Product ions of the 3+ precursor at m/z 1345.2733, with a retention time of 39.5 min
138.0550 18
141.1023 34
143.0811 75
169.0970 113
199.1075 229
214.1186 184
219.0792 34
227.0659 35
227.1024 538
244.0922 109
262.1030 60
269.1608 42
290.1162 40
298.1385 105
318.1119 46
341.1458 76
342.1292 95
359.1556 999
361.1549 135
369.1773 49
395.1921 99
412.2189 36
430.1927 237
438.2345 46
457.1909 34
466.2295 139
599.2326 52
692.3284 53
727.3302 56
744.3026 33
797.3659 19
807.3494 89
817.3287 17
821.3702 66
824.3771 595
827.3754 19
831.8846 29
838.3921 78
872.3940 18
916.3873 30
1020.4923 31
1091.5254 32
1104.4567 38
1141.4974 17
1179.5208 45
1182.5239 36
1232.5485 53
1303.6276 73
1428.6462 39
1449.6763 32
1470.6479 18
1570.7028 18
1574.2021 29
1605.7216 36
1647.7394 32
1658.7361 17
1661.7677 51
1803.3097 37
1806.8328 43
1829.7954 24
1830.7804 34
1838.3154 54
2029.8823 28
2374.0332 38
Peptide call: AAAM[Oxidation]PTEESEAKPAEEGDVVGASEPDAKAPEEPPAEAPEN (highly likely)
Chemical formula: C168H261N43O70S
Calculated mass: 4032.7906 Da
Explained intensity: 82%
Backbone bonds with an ion: 16 of 39
From protein: Large ribosomal subunit protein bL17 (rplQ, P9WHD3)
Residues whose order the peaks leave open: P5-E8, S9-A11, P13-E16, G17-D18, V19-E24, P25-D26, A27-A29, P30-E32, P34-E36, E39-N40
Assignments: 262.10 -> y2+, 359.16 -> y3+, 430.19 -> y4+, 727.33 -> y7+, 824.38 -> y8+, 1179.52 -> y11+, 1449.68 -> y14+, 1661.77 -> y16+, 143.08 -> b2+, 214.12 -> b3+, 361.15 -> b4+, 817.33 -> b8+, 1104.46 -> b11+, 1232.55 -> b12+, 1658.74 -> b16+, 1830.78 -> b18+, 1605.72 -> b32++, 1838.32 -> b37++, 244.09 -> y2-H2O+, 341.15 -> y3-H2O+, 342.13 -> y3-NH3+, 807.35 -> y8-NH3+, 1829.80 -> b37-NH3++, 141.10 -> internal PA-CO, 169.10 -> internal PA, 199.11 -> internal PT, 219.08 -> internal AM[Oxidation], 227.10 -> internal EP, 290.12 -> internal AAM[Oxidation], 298.14 -> internal PAE, 369.18 -> internal PAEA, 395.19 -> internal EPPA, 412.22 -> internal PDAK, 457.19 -> internal PTEE, 466.23 -> internal PPAEA, 599.23 -> internal PAEEGD

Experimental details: Species of origin: Mycobacterium tuberculosis TBR27. The sample: material: inner membrane domain fraction; medium: Middlebrook 7H9 with OADC. Proteolysis was carried out with trypsin. Spectrometer: Q Exactive.